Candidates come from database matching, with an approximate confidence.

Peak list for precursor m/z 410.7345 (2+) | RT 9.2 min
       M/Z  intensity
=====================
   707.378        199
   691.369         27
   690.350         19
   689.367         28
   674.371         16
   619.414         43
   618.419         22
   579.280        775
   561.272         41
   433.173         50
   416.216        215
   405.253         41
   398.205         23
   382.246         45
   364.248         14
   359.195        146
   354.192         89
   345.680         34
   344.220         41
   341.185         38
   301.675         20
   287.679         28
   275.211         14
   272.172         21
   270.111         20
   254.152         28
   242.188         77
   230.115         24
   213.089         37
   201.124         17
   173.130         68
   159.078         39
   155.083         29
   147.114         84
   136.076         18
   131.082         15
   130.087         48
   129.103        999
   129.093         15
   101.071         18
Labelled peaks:
  147.114 y1
  359.195 y3
  416.216 y4
  579.280 y5
  707.378 y6
  354.192 y6^2+
  242.188 b2
  405.253 b3
  129.103 y1-18
  130.087 y1-17
  341.185 y3-18
  398.205 y4-18
  561.272 y5-18
  689.367 y6-18
  690.350 y6-17
  345.680 y6-17^2+
  155.083 int. GP
  213.089 int. PD
  270.111 int. GPD
  433.173 int. YGPD
  136.076 Y immonium
First choice: LKYGPDK (confident, 99%)
Modified residues: none | Formula: C38H61N9O11 | Monoisotopic mass: 819.4491 Da | Termini: one end was not made by the enzyme | Residues whose order the peaks leave open: P5-D6

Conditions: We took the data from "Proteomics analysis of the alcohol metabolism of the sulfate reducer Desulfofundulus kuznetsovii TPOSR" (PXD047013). The biological material was derived from Desulfofundulus sp. TPOSR. Experimental condition: strain: TPOSR (DSM 110707); genome: GCF_011393055.1; material: cells; treatment: methanol (20 mM) as electron donor; time: mid-exponential phase. Digested with trypsin. For these measurements the instrument was Orbitrap Exploris 480 and fragmentation was done by HCD.